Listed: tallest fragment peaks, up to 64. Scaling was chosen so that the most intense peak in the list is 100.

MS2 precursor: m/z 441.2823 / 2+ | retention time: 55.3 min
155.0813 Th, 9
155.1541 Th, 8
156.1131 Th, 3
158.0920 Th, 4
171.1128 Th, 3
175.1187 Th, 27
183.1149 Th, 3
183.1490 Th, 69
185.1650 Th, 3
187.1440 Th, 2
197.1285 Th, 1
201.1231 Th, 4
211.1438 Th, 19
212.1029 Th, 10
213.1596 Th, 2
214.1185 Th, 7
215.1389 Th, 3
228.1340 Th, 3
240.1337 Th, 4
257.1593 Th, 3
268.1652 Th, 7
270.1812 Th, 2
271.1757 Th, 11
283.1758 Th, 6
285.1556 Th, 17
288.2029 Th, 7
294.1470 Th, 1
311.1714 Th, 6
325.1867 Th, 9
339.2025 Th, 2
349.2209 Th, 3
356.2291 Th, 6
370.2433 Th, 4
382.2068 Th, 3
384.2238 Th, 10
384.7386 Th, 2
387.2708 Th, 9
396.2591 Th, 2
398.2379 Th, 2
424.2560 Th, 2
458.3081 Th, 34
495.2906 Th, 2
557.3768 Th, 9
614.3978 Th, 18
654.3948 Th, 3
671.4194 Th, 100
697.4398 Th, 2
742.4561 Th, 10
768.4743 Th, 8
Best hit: [Delta:H(2)C(2)]-LAGGVAVIR
Match confidence: fairly high, 85%
Mods: an acetaldehyde adduct on the N-terminus
Theoretical neutral mass: 880.5494 Da
Intensity explained: 79%
Bond coverage: 8 of 8
Observed mass: 880.550 Da
Residues the ladder does not order: none
Labelled peaks:
155.0813 Th, 9 <none>
155.1541 Th, 8 <none>
156.1131 Th, 3 <none>
158.0920 Th, 4 <y1-NH3>
171.1128 Th, 3 <internal-VA>
175.1187 Th, 27 <y1>
183.1149 Th, 3 <none>
183.1490 Th, 69 <a2>
185.1650 Th, 3 <internal-VI-CO>
187.1440 Th, 2 <none>
197.1285 Th, 1 <none>
201.1231 Th, 4 <none>
211.1438 Th, 19 <b2>
212.1029 Th, 10 <none>
213.1596 Th, 2 <internal-VI>
214.1185 Th, 7 <internal-GGV>
215.1389 Th, 3 <none>
228.1340 Th, 3 <internal-GVA>
240.1337 Th, 4 <none>
257.1593 Th, 3 <none>
268.1652 Th, 7 <b3>
270.1812 Th, 2 <internal-VAV>
271.1757 Th, 11 <y2-NH3>
283.1758 Th, 6 <none>
285.1556 Th, 17 <internal-AGGV>
288.2029 Th, 7 <y2>
294.1470 Th, 1 <none>
311.1714 Th, 6 <none>
325.1867 Th, 9 <b4>
339.2025 Th, 2 <none>
349.2209 Th, 3 <none>
356.2291 Th, 6 <none>
370.2433 Th, 4 <y3-NH3>
382.2068 Th, 3 <none>
384.2238 Th, 10 <none>
384.7386 Th, 2 <none>
387.2708 Th, 9 <y3>
396.2591 Th, 2 <a5>
398.2379 Th, 2 <none>
424.2560 Th, 2 <b5>
458.3081 Th, 34 <y4>
495.2906 Th, 2 <b6>
557.3768 Th, 9 <y5>
614.3978 Th, 18 <y6>
654.3948 Th, 3 <y7-NH3>
671.4194 Th, 100 <y7>
697.4398 Th, 2 <none>
742.4561 Th, 10 <y8>
768.4743 Th, 8 <none>

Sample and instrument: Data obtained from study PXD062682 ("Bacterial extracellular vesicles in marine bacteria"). Seawater (~6 m) pre-filtered at 3 µm; cells collected on 0.22 µm filters; filtrate concentrated by tangential flow filtration (100 kDa), BEVs purified on an iodixanol gradient; proteins TCA-precipitated, reduced, alkylated, trypsin-digested; label-free LC-MS/MS on Q Exactive. The sample: organism: marine metagenome; setting: surface seawater, about 6 m depth, South Pacific Ocean. Digestion of the proteins employed trypsin. Spectra were recorded on Q Exactive HF using HCD fragmentation.